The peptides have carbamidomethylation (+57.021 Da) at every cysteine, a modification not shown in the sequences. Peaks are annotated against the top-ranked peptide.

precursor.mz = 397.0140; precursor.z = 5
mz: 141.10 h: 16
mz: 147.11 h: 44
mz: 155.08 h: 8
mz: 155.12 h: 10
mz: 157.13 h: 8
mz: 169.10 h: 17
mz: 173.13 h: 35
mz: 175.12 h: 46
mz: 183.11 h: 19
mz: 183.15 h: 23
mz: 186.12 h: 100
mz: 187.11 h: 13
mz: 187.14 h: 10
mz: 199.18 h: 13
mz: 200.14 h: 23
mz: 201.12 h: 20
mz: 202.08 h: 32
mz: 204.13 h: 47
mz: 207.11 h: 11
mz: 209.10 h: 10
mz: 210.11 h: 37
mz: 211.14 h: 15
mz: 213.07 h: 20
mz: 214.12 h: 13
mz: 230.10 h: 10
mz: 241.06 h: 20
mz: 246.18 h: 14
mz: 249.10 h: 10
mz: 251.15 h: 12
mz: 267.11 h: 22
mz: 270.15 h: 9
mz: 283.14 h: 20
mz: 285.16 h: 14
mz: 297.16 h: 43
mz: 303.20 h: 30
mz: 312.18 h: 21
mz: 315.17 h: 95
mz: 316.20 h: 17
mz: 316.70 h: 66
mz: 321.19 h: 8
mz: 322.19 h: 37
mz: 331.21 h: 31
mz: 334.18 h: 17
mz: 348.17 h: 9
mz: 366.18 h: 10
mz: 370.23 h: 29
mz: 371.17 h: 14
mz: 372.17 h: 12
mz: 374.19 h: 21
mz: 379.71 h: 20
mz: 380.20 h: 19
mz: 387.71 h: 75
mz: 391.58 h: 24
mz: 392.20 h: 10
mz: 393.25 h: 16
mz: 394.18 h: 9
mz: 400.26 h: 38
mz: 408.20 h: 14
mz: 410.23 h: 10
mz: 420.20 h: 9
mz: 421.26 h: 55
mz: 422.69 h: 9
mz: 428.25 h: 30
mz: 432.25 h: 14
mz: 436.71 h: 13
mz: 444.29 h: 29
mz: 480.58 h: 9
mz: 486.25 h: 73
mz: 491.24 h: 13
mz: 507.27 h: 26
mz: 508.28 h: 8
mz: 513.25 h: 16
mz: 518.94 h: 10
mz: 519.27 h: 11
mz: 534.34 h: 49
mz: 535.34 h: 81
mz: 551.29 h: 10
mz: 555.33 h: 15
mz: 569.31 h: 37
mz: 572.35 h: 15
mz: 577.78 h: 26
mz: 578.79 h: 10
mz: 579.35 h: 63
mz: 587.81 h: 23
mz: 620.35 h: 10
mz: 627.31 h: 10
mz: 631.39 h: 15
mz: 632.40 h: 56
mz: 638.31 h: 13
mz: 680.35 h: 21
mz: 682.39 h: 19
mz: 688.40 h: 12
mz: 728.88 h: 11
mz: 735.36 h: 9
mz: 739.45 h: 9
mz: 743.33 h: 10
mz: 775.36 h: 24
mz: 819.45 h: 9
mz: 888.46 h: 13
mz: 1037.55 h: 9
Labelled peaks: [(147.11, "y1+ +K"), (204.13, "y2+ +G"), (303.20, "y3+ +V"), (432.25, "y4+ +E"), (569.31, "y5+ +H"), (285.16, "y5++"), (682.39, "y6+ +I"), (819.45, "y7+ +H"), (410.23, "y7++"), (1037.55, "y9+ +AF"), (519.27, "y9++"), (587.81, "y10++ +H"), (392.20, "y10+++"), (680.35, "y12++ +GQ"), (728.88, "y13++ +P"), (486.25, "y13+++"), (201.12, "b2+ +LS"), (315.17, "b3+ +N"), (428.25, "b4+ +L"), (508.28, "b10++"), (186.12, "y2-H2O+"), (187.11, "y2-NH3+"), (551.29, "y5-H2O+"), (183.11, "b2-H2O+"), (297.16, "b3-H2O+"), (173.13, "a2+"), (400.26, "a4+"), (283.14, "int PGQ"), (420.20, "int PGQH"), (491.24, "int PGQHA"), (638.31, "int PGQHAF")]
Proposed peptide: LSNLPPGQHAFHIHEVGK - 99%
Calculated monoisotopic mass: 1980.0330 Da | Matched intensity: 37% | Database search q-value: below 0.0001 | Protein match: Superoxide dismutase [Cu-Zn] (sodC, Q1D024) | Taxon: Myxococcus xanthus | Measured neutral mass: 1980.034 Da | Residues the ladder does not order: L1-S2, G7-Q8

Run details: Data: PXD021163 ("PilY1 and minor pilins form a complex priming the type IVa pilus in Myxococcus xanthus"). Sample: Myxococcus xanthus DK 1622. Experimental condition: strain: DK1622 derivative. Protein cleavage by trypsin. For these measurements the instrument was Q Exactive.